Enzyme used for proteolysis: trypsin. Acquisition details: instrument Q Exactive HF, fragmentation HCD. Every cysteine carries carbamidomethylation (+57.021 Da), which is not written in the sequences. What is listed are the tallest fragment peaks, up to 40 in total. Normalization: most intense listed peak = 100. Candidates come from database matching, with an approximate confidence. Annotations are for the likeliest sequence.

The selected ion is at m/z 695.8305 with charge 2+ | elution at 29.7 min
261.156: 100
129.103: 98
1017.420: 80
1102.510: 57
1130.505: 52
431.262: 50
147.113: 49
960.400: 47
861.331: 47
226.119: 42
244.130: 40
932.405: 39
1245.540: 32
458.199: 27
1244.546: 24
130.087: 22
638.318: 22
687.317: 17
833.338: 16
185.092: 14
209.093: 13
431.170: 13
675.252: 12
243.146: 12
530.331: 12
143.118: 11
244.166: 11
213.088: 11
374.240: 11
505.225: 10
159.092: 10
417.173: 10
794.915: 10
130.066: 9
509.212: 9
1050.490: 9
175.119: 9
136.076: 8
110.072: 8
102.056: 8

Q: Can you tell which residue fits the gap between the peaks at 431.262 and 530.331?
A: The gap is 99.069, which matches valine (V), residue mass 99.068.

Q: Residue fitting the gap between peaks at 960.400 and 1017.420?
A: Measured gap 57.020 versus residue mass 57.021: a match to glycine (G).

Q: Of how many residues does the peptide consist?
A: A total of 12 residues.

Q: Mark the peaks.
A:
y1-H2O 129.103
y1-NH3 130.087
y1 147.113
immonium W 159.092
y2-H2O 243.146
y2-NH3 244.130
y2 261.156
y3 374.240
b7²⁺ 431.170
y4 431.262
b4 458.199
b9²⁺ 509.212
y5 530.331
y11²⁺ 638.318
b6 675.252
parent-NH3²⁺ 687.317
a7 833.338
b7 861.331
a8 932.405
b8 960.400
b9 1017.420
a10 1102.510
b10 1130.505
b11 1244.546
b11+i 1245.540

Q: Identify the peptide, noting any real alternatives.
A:
1. DRADCGWVGINK (confidence 99%)

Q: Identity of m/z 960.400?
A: The ion observed at m/z 960.400 is b8. It represents the first 8 residues (DRADCGWV), charge 1+.

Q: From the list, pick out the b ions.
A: b4, b6, b7, b8, b9, b10 and b11.